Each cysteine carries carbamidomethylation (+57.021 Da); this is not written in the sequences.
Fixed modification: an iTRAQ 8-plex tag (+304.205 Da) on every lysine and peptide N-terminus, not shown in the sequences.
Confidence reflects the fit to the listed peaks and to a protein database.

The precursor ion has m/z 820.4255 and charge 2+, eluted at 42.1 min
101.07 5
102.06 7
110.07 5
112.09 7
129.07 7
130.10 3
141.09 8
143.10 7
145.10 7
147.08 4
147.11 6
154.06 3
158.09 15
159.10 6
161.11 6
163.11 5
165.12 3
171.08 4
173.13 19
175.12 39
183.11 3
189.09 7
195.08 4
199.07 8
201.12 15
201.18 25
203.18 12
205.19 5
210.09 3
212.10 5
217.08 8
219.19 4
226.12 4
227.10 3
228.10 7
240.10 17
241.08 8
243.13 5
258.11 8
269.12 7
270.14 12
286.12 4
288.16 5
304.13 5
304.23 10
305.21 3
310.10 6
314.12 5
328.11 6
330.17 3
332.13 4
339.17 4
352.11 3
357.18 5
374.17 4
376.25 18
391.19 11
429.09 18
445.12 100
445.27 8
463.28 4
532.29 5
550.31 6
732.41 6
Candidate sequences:
1. ASSLSLEQESER	strong
Mass error: -0.2 ppm; Intensity explained: 23%; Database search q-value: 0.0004; Protein: Condensin-2 complex subunit D3 (Ncapd3, A0A140UHX3); Position in protein: 1390-1401
Ions assigned:
101.07 5 imm Q
102.06 7 imm E
110.07 5 ?
112.09 7 imm R-NH3
129.07 7 ?
130.10 3 ?
141.09 8 ?
143.10 7 ?
145.10 7 ?
147.08 4 ?
147.11 6 ?
154.06 3 ?
158.09 15 y1-NH3+
159.10 6 ?
161.11 6 ?
163.11 5 ?
165.12 3 ?
171.08 4 ?
173.13 19 ?
175.12 39 y1+
183.11 3 ?
189.09 7 ?
195.08 4 ?
199.07 8 ?
201.12 15 ?
201.18 25 ?
203.18 12 ?
205.19 5 ?
210.09 3 ?
212.10 5 ?
217.08 8 ?
219.19 4 ?
226.12 4 ?
227.10 3 ?
228.10 7 ?
240.10 17 ?
241.08 8 ?
243.13 5 ?
258.11 8 ?
269.12 7 ?
270.14 12 ?
286.12 4 ?
288.16 5 ?
304.13 5 ?
304.23 10 ?
305.21 3 whole tag
310.10 6 ?
314.12 5 ?
328.11 6 ?
330.17 3 ?
332.13 4 ?
339.17 4 ?
352.11 3 ?
357.18 5 ?
374.17 4 y3-NH3+
376.25 18 b1+
391.19 11 y3+
429.09 18 ?
445.12 100 ?
445.27 8 b2-H2O+
463.28 4 b2+
532.29 5 ?
550.31 6 b3+
732.41 6 b5-H2O+

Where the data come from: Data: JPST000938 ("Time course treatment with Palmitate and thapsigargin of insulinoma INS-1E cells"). Taxonomy: Rattus rattus. Experimental condition: material: INS-1E insulinoma cells; strain: INS-1E. Digest: trypsin. The spectra come from LTQ Orbitrap Velos, and fragmentation was by HCD.